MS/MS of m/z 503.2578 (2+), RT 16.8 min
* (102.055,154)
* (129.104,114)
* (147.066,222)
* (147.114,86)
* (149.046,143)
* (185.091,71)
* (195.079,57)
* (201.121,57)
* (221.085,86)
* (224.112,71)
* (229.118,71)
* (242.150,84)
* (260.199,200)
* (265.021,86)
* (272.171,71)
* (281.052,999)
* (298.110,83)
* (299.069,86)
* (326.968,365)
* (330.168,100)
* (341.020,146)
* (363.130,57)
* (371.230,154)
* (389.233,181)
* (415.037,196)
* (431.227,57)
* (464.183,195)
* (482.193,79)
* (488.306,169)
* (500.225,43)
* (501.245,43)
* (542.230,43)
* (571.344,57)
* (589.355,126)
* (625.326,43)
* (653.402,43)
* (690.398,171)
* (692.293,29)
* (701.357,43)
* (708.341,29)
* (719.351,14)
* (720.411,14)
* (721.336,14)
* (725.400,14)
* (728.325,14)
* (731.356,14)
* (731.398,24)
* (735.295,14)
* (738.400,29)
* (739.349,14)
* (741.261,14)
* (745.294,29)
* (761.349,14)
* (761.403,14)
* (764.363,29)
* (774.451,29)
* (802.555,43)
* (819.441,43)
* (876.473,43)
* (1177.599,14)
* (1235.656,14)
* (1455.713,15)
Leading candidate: EGETTVELK
Confidence: near certain
Molecular formula: C42H72N10O18
Precursor error: -1.5 ppm
Bond coverage: 8 of 8
Organism: Oryctolagus cuniculus
Measured neutral mass: 1004.501 Da
Order not shown by the fragments: none
Interpreted peaks:
  147.11 y1
  260.20 y2
  389.23 y3
  488.31 y4
  589.36 y5
  690.40 y6
  819.44 y7
  876.47 y8
  129.10 y1-18
  371.23 y3-18
  571.34 y5-18
  102.06 a1
  330.17 int(TVE)

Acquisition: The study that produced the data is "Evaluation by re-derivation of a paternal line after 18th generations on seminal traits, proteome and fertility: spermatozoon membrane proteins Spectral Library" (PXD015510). The sample analysed here came from Oryctolagus cuniculus cuniculus. Conditions of this sample: strain: paternal line R; material: spermatozoa. The protein sample was treated with trypsin for digestion. Spectrometer: TripleTOF 5600.